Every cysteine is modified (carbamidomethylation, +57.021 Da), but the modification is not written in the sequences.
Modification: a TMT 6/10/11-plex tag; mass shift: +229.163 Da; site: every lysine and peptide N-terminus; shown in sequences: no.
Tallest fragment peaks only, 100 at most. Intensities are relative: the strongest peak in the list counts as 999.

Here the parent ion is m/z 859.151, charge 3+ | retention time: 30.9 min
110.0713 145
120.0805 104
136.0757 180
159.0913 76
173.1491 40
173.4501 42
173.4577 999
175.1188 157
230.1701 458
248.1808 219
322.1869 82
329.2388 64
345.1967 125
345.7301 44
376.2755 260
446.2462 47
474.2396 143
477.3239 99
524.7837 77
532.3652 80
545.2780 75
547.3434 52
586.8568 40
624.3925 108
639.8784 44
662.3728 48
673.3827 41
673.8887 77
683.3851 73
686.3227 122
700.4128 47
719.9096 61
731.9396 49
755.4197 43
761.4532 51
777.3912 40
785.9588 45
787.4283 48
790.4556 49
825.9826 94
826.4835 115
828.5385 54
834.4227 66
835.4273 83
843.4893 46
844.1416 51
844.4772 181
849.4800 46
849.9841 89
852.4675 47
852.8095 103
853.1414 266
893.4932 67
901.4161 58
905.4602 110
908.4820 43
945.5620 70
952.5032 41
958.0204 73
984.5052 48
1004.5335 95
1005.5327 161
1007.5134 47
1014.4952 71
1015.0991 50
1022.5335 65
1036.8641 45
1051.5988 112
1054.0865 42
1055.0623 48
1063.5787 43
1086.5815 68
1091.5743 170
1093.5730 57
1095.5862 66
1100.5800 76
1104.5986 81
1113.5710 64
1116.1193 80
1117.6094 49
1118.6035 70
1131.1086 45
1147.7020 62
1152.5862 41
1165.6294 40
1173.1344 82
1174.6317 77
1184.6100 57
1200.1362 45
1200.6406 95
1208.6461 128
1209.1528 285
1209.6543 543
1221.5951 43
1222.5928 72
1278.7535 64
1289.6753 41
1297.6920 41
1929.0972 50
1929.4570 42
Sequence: DEPDTNLVALMKEEGVK
Confidence in the match: high, 99%
Modifications: only the fixed ones; Chemical formula: C104[13C]12H194N23[15N]3O36S; Calculated mass: 2574.4183 Da; Bond coverage: 13 of 16; Protein's organism: Homo sapiens; Observed mass: 2574.431 Da
Matched peaks: 376.2755 -> y(1); 532.3652 -> y(3); 790.4556 -> y(5); 1147.7020 -> y(6); 1278.7535 -> y(7); 639.8784 -> y(7)^2+; 731.9396 -> y(9)^2+; 945.5620 -> y(13)^2+; 1051.5988 -> y(15)^2+; 1116.1193 -> y(16)^2+; 345.1967 -> b(1); 474.2396 -> b(2); 686.3227 -> b(4); 901.4161 -> b(6); 1014.4952 -> b(7); 1113.5710 -> b(8); 1184.6100 -> b(9); 1297.6920 -> b(10); 893.4932 -> b(12)^2+; 958.0204 -> b(13)^2+; 1022.5335 -> b(14)^2+; 1100.5800 -> b(16)^2+; 1091.5743 -> b(16)-H2O^2+; 446.2462 -> a(2); 853.1414 -> p-H2O^3+; 230.1701 -> cleaved tag

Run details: Species of origin: Homo sapiens. Experimental condition: material: sperm from semen; clinical group: normal. The digesting enzyme was trypsin. Fragmentation was carried out by HCD, with Orbitrap Fusion as the instrument.